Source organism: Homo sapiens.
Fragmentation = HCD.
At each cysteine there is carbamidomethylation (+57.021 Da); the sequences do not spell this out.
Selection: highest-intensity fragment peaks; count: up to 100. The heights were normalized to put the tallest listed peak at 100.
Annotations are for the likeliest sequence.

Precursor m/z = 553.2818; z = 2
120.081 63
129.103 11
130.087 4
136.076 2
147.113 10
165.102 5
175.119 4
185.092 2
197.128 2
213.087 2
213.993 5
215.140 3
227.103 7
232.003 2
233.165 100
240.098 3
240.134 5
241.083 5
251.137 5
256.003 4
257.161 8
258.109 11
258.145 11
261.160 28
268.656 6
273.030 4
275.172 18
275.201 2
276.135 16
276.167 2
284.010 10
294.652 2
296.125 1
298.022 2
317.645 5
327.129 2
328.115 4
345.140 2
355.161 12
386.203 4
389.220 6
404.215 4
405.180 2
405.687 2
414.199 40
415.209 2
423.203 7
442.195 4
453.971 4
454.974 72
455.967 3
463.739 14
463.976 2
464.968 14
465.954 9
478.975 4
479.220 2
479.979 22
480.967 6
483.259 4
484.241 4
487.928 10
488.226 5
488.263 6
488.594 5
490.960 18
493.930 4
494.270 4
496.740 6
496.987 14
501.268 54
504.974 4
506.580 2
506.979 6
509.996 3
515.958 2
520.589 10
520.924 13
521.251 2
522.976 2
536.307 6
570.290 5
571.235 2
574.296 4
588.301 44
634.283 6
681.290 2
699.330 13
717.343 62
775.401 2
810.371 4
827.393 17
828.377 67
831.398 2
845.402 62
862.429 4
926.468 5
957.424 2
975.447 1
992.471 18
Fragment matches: 120.081 is imm(F); 129.103 is y1-H2O; 130.087 is y1-NH3; 147.113 is y1; 185.092 is internal SP; 227.103 is internal PE; 233.165 is a2; 240.098 is internal QE-H2O; 251.137 is y4^2; 257.161 is y2-H2O; 258.109 is internal QE; 258.145 is y2-NH3; 261.160 is b2; 275.172 is y2; 276.135 is internal FQ; 294.652 is y5^2; 327.129 is internal QES-H2O; 345.140 is internal QES; 355.161 is internal PEQ; 386.203 is y3-H2O; 389.220 is b3; 404.215 is y3; 405.180 is internal FQE; 414.199 is y7-H2O^2; 423.203 is y7^2; 442.195 is internal QESP; 483.259 is y4-H2O; 484.241 is y4-NH3; 488.226 is y8-NH3^2; 496.740 is y8^2; 501.268 is y4; 570.290 is y5-H2O; 588.301 is y5; 699.330 is y6-H2O; 717.343 is y6; 827.393 is y7-H2O; 828.377 is y7-NH3; 831.398 is b7; 845.402 is y7; 975.447 is y8-NH3; 992.471 is y8
Sequence: LFQESPEQK (secure, 99%)
Elemental formula: C49H76N12O17; Calculated monoisotopic mass: 1104.5451 Da; Intensity explained: 67%; Species: Homo sapiens; Precursor neutral mass: 1104.549 Da; Order not shown by the fragments: none